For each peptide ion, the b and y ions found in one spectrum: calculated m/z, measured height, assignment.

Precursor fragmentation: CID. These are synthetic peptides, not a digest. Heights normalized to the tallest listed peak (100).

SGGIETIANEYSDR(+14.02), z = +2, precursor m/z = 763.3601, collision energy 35
(304.162, 3) [y2+]
(315.166, 5) [b4+]
(391.194, 10) [y3+]
(444.209, 9) [b5+]
(545.257, 7) [b6+]
(554.257, 23) [y4+]
(606.281, 2) [y10++]
(658.341, 21) [b7+]
(662.823, 1) [y11++]
(683.299, 12) [y5+]
(691.333, 3) [y12++]
(719.844, 3) [y13++]
(729.378, 14) [b8+]
(797.342, 47) [y6+]
(843.421, 3) [b9+]
(868.380, 100) [y7+]
(972.463, 9) [b10+]
(981.464, 23) [y8+]
(1082.511, 28) [y9+]
(1135.527, 5) [b11+]
(1211.554, 19) [y10+]
(1222.559, 2) [b12+]
(1337.586, 3) [b13+]

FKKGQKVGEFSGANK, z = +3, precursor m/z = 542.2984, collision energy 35
(231.147, 7) [b4++]
(261.156, 2) [y2+]
(276.171, 19) [b2+]
(359.224, 9) [b6++]
(389.214, 4) [y4+]
(404.266, 2) [b3+]
(408.758, 19) [b7++]
(437.269, 4) [b8++]
(454.727, 2) [y9++]
(461.287, 1) [b4+]
(476.246, 9) [y5+]
(501.790, 10) [b9++]
(518.775, 6) [y10++]
(575.324, 9) [b10++]
(589.346, 3) [b5+]
(611.315, 35) [y12++]
(618.840, 5) [b11++]
(623.315, 13) [y6+]
(647.351, 4) [b12++]
(675.362, 100) [y13++]
(682.870, 18) [b13++]
(717.441, 7) [b6+]
(739.410, 17) [y14++]
(739.891, 18) [b14++]
(752.357, 5) [y7+]
(809.379, 32) [y8+]
(816.509, 1) [b7+]
(908.447, 11) [y9+]
(1036.542, 2) [y10+]
(1221.622, 1) [y12+]

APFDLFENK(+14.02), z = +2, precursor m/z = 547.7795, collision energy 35
(169.097, 4) [b2+]
(275.171, 21) [y2+]
(316.166, 5) [b3+]
(404.214, 10) [y3+]
(431.193, 13) [b4+]
(463.735, 16) [y7++]
(512.261, 100) [y8++]
(551.282, 3) [y4+]
(664.366, 25) [y5+]
(691.345, 6) [b6+]
(779.393, 31) [y6+]
(820.388, 13) [b7+]
(926.462, 42) [y7+]
(934.430, 1) [b8+]
(1023.515, 2) [y8+]

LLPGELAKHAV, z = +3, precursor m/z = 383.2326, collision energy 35
(227.175, 31) [b2+]
(411.758, 1) [b8++]
(461.261, 100) [y9++]
(517.803, 2) [y10++]